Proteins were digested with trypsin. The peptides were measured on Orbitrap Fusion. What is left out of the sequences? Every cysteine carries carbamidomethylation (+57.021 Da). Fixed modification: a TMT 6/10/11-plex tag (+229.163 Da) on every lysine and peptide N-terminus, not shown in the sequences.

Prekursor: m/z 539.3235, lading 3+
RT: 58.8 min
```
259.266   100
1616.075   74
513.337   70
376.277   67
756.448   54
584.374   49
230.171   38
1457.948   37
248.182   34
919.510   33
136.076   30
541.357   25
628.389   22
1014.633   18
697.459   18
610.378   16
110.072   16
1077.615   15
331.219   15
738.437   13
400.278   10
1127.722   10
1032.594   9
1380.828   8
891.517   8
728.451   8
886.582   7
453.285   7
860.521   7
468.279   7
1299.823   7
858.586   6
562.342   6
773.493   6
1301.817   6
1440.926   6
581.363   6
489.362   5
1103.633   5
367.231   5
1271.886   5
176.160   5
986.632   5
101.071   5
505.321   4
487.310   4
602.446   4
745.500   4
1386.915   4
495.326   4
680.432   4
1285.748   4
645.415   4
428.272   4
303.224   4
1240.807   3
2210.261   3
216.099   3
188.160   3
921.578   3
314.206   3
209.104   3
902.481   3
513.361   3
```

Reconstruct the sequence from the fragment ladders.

Precursor (3+) at m/z 539.3235: neutral mass 1614.949 Da.

For the y series, read from the C-terminus and start from water plus a proton (19.018):
y1 376.277: +357.259 = K(+229.16)
y2 513.337: +137.060 = H
y3 584.374: +71.037 = A
y4 697.459: +113.085 = L/I
y5 860.521: +163.062 = Y
y ion 1285.748: +425.227 = residues left unassigned
The gap from the last y ion to the whole peptide (MH+) is 330.21, which corresponds to T with the terminal +229.16

b series, N-terminal residue first, counted from a proton (1.007):
b1 331.219: +330.212 = T with the terminal +229.16
b2 428.272: +97.053 = P
b3 541.357: +113.085 = L/I
b4 628.389: +87.032 = S
b5 756.448: +128.059 = Q
b6 919.510: +163.062 = Y
b7 1032.594: +113.084 = L/I
b8 1103.633: +71.039 = A
From the last b ion to the whole peptide (MH+, less water): 494.31 = a gap consistent with H + K(+229.16)

The match is the peptide TPLSQYLAHK. Its calculated mass is 1614.950 Da. Caveat: nothing in these steps tells L from I.

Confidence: 0.99
Ion assignments: 376.28 y1, 513.34 y2, 584.37 y3, 697.46 y4, 860.52 y5, 1285.75 y9, 331.22 b1, 428.27 b2, 541.36 b3, 628.39 b4, 756.45 b5, 919.51 b6, 1032.59 b7, 1103.63 b8, 495.33 y2-H2O, 680.43 y4-NH3, 610.38 b4-H2O, 738.44 b5-H2O, 902.48 b6-NH3, 303.22 a1, 400.28 a2, 513.36 a3, 728.45 a5, 891.52 a6, 209.10 internal AH, 216.10 internal SQ, 101.07 Q immonium, 110.07 H immonium, 136.08 Y immonium, 230.17 cleaved tag
Likely co-fragmented peptide: DKALQLIK, charge 3, m/z 539.36; its peaks: 489.36 y2, 602.45 y3, 773.49 b3, 886.58 b4, 1014.63 b5, 1127.72 b6, 1240.81 b7, 1271.89 y7